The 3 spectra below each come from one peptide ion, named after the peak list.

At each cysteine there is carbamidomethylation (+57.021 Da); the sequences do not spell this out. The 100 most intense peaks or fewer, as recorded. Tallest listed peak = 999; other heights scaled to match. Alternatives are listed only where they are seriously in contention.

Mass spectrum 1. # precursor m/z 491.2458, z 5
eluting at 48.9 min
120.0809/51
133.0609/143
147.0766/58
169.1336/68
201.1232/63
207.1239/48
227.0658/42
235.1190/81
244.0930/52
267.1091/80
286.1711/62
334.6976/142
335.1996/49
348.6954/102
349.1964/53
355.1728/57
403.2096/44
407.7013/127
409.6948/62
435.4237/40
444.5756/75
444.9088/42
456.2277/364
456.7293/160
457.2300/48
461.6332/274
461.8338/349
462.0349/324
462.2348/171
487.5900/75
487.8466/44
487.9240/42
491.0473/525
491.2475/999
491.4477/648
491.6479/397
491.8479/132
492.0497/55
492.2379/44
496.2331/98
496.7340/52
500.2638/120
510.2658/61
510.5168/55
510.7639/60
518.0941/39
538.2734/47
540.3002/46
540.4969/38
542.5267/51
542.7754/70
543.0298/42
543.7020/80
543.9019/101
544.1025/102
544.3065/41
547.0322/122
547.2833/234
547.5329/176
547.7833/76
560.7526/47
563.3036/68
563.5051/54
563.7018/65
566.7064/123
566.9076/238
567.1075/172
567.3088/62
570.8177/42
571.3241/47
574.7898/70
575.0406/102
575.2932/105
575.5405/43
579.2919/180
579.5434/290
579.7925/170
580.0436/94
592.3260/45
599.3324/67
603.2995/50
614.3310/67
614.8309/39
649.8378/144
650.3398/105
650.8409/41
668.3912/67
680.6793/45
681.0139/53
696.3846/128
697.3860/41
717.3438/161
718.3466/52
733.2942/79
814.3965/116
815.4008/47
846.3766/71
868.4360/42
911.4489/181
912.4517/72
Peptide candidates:
- DQDMRSLPPAPHPVPPPQHHAQ, highly likely, 90%
Elemental formula: C107H162N34O31S
Identified fragments: 147.0766: y1, 227.0658: b2-NH3, 244.0930: b2, 355.1728: y3, 403.2096: PAPH internal, 407.7013: y7++, 456.2277: y8++, 456.7293: y8++ isotope, 457.2300: y8++ 2nd isotope, 491.2475: precursor^5, 491.4477: precursor^5 isotope, 491.6479: precursor^5 2nd isotope, 491.8479: precursor^5 3rd isotope, 500.2638: PPAPH internal, 579.2919: b16+++, 599.3324: PAPHPV internal, 717.3438: y6, 718.3466: y6 isotope, 733.2942: b6, 814.3965: y7, 815.4008: y7 isotope, 846.3766: b7, 868.4360: b16++, 911.4489: y8, 912.4517: y8 isotope

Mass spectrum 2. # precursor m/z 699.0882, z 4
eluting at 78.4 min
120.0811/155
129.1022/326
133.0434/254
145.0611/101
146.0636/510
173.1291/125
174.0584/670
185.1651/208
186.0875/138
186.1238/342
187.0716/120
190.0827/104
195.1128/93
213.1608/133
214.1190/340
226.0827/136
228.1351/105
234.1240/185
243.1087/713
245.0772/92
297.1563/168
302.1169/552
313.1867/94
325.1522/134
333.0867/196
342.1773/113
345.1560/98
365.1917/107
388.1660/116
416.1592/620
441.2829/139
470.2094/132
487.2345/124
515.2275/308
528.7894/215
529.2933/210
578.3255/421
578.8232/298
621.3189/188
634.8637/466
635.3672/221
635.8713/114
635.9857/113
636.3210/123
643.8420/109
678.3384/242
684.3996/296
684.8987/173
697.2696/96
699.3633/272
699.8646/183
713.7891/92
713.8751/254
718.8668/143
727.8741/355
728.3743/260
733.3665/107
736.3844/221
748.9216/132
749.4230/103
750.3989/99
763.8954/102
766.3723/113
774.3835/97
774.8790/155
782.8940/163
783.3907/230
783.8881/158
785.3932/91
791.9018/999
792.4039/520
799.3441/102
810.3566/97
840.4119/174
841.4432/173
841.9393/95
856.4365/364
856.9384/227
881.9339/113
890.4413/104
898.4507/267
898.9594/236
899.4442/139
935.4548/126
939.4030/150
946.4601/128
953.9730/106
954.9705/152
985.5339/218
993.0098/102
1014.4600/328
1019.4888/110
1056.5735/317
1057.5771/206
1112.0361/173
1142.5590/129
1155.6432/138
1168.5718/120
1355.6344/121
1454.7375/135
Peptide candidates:
- DGCLNHIEENDEVLVAGFGRKGHAVG, almost certain, 99%
Elemental formula: C118H185N37O40S
Identified fragments: 120.0811: F immonium, 133.0434: C(cam) immonium, 145.0611: a2, 228.1351: y3-H2O, 333.0867: b3, 365.1917: y4-H2O, 388.1660: CLN internal, 470.2094: b8++, 528.7894: y11++, 529.2933: y11++ isotope, 578.3255: y12++, 578.8232: y12++ isotope, 634.8637: y13++, 635.3672: y13++ isotope, 635.8713: y13++ 2nd isotope, 684.3996: y14++, 684.8987: y14++ isotope, 697.2696: b6, 713.7891: b12++, 748.9216: y15++, 749.4230: y15++ isotope, 783.3907: y22+++, 810.3566: b7, 939.4030: b8, 985.5339: y10, 1056.5735: y11, 1057.5771: y11 isotope, 1155.6432: y12, 1168.5718: b21-H2O++

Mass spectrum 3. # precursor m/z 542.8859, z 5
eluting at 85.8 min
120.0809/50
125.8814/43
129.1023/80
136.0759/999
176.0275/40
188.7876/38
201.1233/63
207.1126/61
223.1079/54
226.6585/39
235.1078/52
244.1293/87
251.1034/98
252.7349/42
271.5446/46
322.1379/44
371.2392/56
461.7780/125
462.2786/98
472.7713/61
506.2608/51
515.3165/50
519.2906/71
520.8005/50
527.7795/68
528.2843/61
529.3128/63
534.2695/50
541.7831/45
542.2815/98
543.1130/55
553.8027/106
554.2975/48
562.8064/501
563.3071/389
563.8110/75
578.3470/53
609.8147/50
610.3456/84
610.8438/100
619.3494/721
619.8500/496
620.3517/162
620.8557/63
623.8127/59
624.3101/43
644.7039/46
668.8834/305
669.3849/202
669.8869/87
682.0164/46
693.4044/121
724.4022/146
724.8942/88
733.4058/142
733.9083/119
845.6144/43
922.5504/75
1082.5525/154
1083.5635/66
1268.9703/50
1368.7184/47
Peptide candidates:
- DKFKEISYAYEVLSDTKKRQVY, highly likely, 90%
Elemental formula: C124H192N30O38
Identified fragments: 120.0809: F immonium, 136.0759: Y immonium, 201.1233: IS internal, 207.1126: YA-CO internal, 223.1079: SY-CO internal, 235.1078: YA internal, 244.1293: b2, 251.1034: SY internal, 322.1379: SYA internal, 461.7780: y7++, 462.2786: y7++ isotope, 506.2608: b8++, 519.2906: b4, 553.8027: y9-H2O++, 554.2975: y9-NH3++, 562.8064: y9++, 563.3071: y9++ isotope, 563.8110: y9++ 2nd isotope, 610.3456: y10-H2O++, 610.8438: y10-H2O++ isotope, 619.3494: y10++, 619.8500: y10++ isotope, 620.3517: y10++ 2nd isotope, 620.8557: y10++ 3rd isotope, 668.8834: y11++, 669.3849: y11++ isotope, 669.8869: y11++ 2nd isotope, 693.4044: y5, 724.4022: y12-H2O++, 724.8942: y12-NH3++, 733.4058: y12++, 733.9083: y12++ isotope, 922.5504: y7, 1082.5525: b9, 1083.5635: b9 isotope

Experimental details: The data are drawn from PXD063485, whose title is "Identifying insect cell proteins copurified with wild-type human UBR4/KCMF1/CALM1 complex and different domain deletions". The sample material stems from Trichoplusia ni. Sample conditions: strain: High Five cells; material: purified recombinant human UBR4/KCMF1/CALM1 complex with copurified insect proteins; extract: HisTrap affinity and size-exclusion purification. The protease used was Asp-N. Fragmentation by HCD; spectra measured on Orbitrap Exploris 480.